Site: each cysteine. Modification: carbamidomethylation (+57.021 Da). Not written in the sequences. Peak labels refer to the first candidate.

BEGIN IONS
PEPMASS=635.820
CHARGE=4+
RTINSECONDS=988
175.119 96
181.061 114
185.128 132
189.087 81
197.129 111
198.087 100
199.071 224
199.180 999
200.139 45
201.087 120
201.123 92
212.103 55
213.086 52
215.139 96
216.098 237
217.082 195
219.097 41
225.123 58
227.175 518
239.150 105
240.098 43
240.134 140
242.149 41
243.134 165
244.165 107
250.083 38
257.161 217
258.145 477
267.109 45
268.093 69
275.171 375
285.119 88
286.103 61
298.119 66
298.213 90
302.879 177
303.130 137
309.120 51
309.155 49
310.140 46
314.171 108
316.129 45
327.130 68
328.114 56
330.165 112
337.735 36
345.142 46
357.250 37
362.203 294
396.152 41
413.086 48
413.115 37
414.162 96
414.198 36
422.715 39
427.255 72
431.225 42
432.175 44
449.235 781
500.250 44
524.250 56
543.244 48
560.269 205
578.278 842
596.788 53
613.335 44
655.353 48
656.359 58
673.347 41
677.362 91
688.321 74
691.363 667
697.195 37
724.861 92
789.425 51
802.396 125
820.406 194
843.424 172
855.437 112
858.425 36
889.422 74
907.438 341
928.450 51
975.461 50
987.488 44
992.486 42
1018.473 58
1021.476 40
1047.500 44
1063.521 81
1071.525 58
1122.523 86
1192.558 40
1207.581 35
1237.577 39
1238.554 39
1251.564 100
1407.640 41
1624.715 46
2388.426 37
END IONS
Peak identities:
  275.171 y2
  362.203 y3
  449.235 y4
  225.123 y4²⁺
  578.278 y5
  691.363 y6
  820.406 y7
  907.438 y8
  1122.523 y10
  1251.564 y11
  227.175 b2
  298.213 b3
  427.255 b4
  613.335 b5
  257.161 y2-H2O
  258.145 y2-NH3
  431.225 y4-H2O
  560.269 y5-H2O
  673.347 y6-H2O
  802.396 y7-H2O
  889.422 y8-H2O
  1018.473 y9-NH3
  199.180 a2
  185.128 internal-LA
  189.087 internal-ES-CO
  198.087 internal-SQ-H2O
  199.071 internal-ES-H2O
  201.087 internal-AE
  215.139 internal-EL-CO
  216.098 internal-SQ
  217.082 internal-ES
  243.134 internal-EL
  285.119 internal-SQS-H2O
  298.119 internal-EW-H2O
  303.130 internal-SQS
  314.171 internal-LAE
  316.129 internal-EW
  327.130 internal-ESQ-H2O
  330.165 internal-SEL
  345.142 internal-ESQ
  432.175 internal-ESQS
  500.250 internal-LAEW
Match: ILAEWKQKYEESQSELESSQK
Assignment confidence: secure
Lower-ranked matches: nothing close
Modified residues: none; Share of listed intensity explained: 71%; Bond coverage: 13 of 20; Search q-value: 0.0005; Neutral mass: 2539.251 Da; Order not fixed by the main ion series: K6-E10, S12-Q13, Q20-K21

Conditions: This sample is of Mus musculus origin. Heart lysates in RIPA buffer immunoprecipitated with anti-DBT, anti-MCCA or IgG on protein G beads; tryptic peptides analysed label-free by nanoLC C18 on Q Exactive HF, positive ESI, data-dependent acquisition. The sample: genotype: wild type; treatment: IgG control pull-down. Cleavage enzyme: trypsin. MS/MS fragmentation: HCD.